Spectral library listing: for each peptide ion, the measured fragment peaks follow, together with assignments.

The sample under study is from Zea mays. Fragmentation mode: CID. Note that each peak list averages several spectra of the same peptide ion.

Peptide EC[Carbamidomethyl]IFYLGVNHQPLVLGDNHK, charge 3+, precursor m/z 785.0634
* 290.075  43 b2+
* 385.148  33 b3-H2O+
* 403.159  36 b3+
* 532.214  39 b4-H2O+
* 536.248  19
* 550.226  23 b4+
* 570.255  26 y5+
* 683.338  33 y6+
* 686.351  22 y12++
* 695.277  37 b5-H2O+
* 713.289  20 b5+
* 764.394  99 y14++
* 779.050  35 prec-H2O+++
* 782.404  24 y7+
* 786.737  25
* 787.380  24
* 820.936  76 y15++
* 826.371  21 b6+
* 902.466  78 y16++
* 976.000  100 y17++
* 992.540  32 y9+
* 1032.540  54 y18++
Probability: 0.99

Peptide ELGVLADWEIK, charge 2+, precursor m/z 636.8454
* 197.124  3
* 215.135  13 a2+
* 225.118  8 b2-H2O+
* 243.129  5 b2+
* 254.145  3
* 260.191  4 y2+
* 282.140  4 b3-H2O+
* 300.150  16 b3+
* 316.122  2 int. WE
* 353.212  22
* 371.223  11 y3-H2O+
* 373.145  2 int. ADW
* 381.206  15 b4-H2O+
* 389.233  5 y3+
* 399.217  10 b4+
* 429.203  2 int. WEI
* 431.148  5 int. DWE
* 437.729  2 y7++
* 456.236  2
* 458.234  3
* 484.304  2 a5+
* 486.226  2 int. LADW
* 494.289  6 b5-H2O+
* 502.185  11 int. ADWE
* 512.300  2 b5+
* 544.233  2 int. DWEI
* 565.326  2 b6-H2O+
* 572.319  2 y10++
* 575.310  21 y4+
* 585.328  4
* 587.272  4
* 597.259  2
* 614.319  2
* 616.271  5
* 642.315  3
* 672.323  1 y5-H2O+
* 690.335  29 y5+
* 698.365  2 b7+
* 714.335  2
* 728.351  5
* 743.360  3 y6-H2O+
* 755.430  3
* 761.371  75 y6+
* 771.357  7
* 826.469  3
* 856.445  2 y7-H2O+
* 874.455  100 y7+
* 885.443  2
* 973.522  11 y8+
* 1030.542  55 y9+
* 1143.623  2 y10+
Probability: 0.99